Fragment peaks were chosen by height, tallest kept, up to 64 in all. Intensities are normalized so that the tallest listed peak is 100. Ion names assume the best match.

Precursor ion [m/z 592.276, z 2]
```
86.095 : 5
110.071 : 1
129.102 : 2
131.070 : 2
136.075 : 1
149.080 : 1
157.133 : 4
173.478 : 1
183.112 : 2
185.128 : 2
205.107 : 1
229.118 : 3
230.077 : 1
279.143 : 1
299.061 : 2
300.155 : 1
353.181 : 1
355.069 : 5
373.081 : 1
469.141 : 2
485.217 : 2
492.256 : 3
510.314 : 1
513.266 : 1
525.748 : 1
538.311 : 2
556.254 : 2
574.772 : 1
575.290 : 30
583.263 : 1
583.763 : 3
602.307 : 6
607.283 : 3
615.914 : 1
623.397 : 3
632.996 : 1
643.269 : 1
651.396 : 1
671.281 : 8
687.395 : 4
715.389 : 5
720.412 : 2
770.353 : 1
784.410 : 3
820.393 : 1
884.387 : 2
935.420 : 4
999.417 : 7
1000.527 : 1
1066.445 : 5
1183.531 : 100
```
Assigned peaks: p+ 1183.531, y5+ 671.281, y8+ 999.417, immonium L/I 86.095, y8-CH4SO+ 935.420, a2+ 157.133, y5-CH4SO+ 607.283, y4-CH4SO+ 492.256, p-NH3++ 583.763, b2+ 185.128, y4+ 556.254, y3+ 485.217, y7+ 884.387, p-H2O++ 583.263, y6+ 770.353, b5+ 513.266, y7-CH4SO+ 820.393, b3+ 300.155, immonium Y 136.075
Match: ALDNVDARM[Oxidation]Y
Assignment confidence: very high
PTMs: oxidation on M9; Chemical formula: C49H78N14O18S; Theoretical neutral mass: 1182.5339 Da; Matched intensity: 61%; Backbone bonds with an ion: 6 of 9; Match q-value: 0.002; Organism: Homo sapiens

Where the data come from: Source species: Homo sapiens. The sample: run type: fraction series; strain: SK-N-MC expressing HLA-A*02:01; material: cells; health: Ewing sarcoma; treatment: untreated; extract: HLA class I peptides (bb7.2 immunoprecipitation); fraction: 7. Digestion enzyme: none used. Mass spectrometer used: Orbitrap Fusion.